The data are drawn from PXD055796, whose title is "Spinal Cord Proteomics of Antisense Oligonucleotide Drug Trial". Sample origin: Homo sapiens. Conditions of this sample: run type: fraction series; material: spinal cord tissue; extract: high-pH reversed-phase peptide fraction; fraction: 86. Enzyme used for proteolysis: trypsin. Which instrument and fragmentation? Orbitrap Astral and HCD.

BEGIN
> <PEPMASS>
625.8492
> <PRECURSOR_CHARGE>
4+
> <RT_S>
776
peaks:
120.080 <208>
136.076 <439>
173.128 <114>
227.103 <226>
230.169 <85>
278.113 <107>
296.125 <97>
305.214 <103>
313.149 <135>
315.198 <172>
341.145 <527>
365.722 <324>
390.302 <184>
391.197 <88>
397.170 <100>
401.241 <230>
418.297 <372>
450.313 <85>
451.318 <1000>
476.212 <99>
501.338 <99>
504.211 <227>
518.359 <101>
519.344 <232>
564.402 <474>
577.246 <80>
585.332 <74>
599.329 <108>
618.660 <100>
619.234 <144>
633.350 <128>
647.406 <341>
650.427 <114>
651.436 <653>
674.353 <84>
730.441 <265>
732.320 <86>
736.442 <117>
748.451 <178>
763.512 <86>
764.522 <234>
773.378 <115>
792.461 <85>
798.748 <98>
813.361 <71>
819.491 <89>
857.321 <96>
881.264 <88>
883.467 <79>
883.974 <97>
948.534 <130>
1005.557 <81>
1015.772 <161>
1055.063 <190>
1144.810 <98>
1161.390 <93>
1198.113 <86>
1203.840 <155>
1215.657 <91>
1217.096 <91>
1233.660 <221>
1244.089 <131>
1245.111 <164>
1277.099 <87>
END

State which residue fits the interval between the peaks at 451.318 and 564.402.
A difference of 113.084 is observed; it matches leucine or isoleucine (L/I), residue mass 113.084.

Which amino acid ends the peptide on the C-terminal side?
K, that is, lysine.

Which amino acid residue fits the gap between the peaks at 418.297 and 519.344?
The match is threonine (T): gap 101.047, residue mass 101.048.

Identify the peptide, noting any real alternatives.
(+304.21)-ITQTAEGLDPENYLSIK(+304.21)
Estimated probability: 0.99

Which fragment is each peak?
136.076 immonium Y, 227.103 int. PE, 278.113 int. NY, 305.214 whole tag, 341.145 int. PEN, 390.302 a1, 391.197 int. NYL, 418.297 b1, 451.318 y1, 501.338 b2-H2O, 504.211 int. PENY, 519.344 b2, 564.402 y2, 647.406 b3, 651.436 y3, 730.441 b4-H2O, 748.451 b4, 764.522 y4, 819.491 b5, 948.534 b6, 1005.557 b7, 1215.657 b9-H2O, 1233.660 b9

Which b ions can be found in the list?
b1, b2, b3, b4, b5, b6, b7 and b9.

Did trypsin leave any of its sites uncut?
Zero missed sites.

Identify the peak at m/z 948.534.
m/z 948.534 is assigned as b6, that is, the first 6 residues (ITQTAE), charge 1+.